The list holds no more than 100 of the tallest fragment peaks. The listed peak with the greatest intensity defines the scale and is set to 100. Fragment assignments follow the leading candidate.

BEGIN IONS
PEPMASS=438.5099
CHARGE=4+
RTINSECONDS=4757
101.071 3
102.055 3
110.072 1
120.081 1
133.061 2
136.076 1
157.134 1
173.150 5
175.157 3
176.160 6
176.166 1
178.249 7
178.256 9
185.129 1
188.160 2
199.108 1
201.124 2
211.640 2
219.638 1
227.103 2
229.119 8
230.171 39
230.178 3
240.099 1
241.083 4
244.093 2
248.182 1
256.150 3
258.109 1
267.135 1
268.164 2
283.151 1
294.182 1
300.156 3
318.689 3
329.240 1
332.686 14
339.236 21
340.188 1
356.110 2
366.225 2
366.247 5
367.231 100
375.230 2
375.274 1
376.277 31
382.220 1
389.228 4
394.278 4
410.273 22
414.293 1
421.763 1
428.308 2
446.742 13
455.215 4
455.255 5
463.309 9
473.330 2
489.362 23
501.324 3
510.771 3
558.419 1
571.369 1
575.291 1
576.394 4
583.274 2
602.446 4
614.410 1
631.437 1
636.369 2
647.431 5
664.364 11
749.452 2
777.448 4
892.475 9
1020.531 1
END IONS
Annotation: 101.071 Imm-Q, 102.055 Imm-E, 110.072 Imm-H, 199.108 int(PE-28), 201.124 int(LD-28), 219.638 b2^2, 227.103 int(PE), 229.119 int(LD), 230.171 whole tag, 240.099 int(QE-18), 244.093 int(DQ), 258.109 int(QE), 268.164 b3^2, 332.686 b4^2, 339.236 a1, 340.188 int(PEL), 366.247 y4^2, 367.231 b1, 376.277 y1, 389.228 b5^2, 410.273 a2, 421.763 y5-17^2, 446.742 b6^2, 455.215 int(PELD), 489.362 y2, 510.771 b7^2, 575.291 b8^2, 583.274 int(PELDQ), 602.446 y3, 636.369 a4, 664.364 b4, 749.452 a5, 777.448 b5, 892.475 b6, 1020.531 b7
ID: (tmt)-HAPELDQELIK(tmt)
Match confidence: 99%
Mods: a TMT 6/10/11-plex tag on the N-terminus and a TMT 6/10/11-plex tag on K11; Molecular formula: C73[13C]8H133N17[15N]2O23; Calculated monoisotopic mass: 1750.0031 Da; Bonds covered: 10 of 10; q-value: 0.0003; Taxon: Desulfitobacterium hafniense; Order not shown by the fragments: none

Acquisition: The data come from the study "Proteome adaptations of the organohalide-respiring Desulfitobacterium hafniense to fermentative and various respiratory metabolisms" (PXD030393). The sample was taken from Desulfitobacterium hafniense DCB-2. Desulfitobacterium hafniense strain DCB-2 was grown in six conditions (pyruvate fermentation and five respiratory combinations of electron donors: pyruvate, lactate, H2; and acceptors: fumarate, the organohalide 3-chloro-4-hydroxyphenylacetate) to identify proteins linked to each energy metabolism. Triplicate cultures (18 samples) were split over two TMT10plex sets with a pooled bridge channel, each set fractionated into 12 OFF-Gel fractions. Experimental condition: strain: DCB-2; material: cells; extract: OFF-Gel peptide fraction; fraction: 03. The digest was prepared with trypsin. Acquired on Orbitrap Fusion Lumos with HCD.